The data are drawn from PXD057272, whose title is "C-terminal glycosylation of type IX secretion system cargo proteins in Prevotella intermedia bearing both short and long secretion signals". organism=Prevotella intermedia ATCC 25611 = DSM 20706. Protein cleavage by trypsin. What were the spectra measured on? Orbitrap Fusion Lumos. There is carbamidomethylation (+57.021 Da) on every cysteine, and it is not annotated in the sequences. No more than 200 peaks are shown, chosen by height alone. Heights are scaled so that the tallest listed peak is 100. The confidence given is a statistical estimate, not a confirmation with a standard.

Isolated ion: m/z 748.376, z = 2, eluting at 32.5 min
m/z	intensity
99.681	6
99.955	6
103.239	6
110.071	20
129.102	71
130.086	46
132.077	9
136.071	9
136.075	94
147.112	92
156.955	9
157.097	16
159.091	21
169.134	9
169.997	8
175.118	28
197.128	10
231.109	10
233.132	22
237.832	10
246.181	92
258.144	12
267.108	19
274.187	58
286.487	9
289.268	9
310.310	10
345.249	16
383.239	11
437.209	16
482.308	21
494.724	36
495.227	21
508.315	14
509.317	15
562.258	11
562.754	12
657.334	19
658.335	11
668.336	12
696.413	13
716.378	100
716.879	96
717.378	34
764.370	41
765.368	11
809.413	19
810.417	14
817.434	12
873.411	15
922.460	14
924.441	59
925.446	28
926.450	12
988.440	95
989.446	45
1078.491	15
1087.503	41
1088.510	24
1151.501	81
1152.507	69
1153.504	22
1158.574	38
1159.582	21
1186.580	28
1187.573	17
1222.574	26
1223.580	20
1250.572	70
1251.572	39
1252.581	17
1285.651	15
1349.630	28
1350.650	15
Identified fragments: none made
Putative peptide: no peptide assigned
Observed mass: 1494.737 Da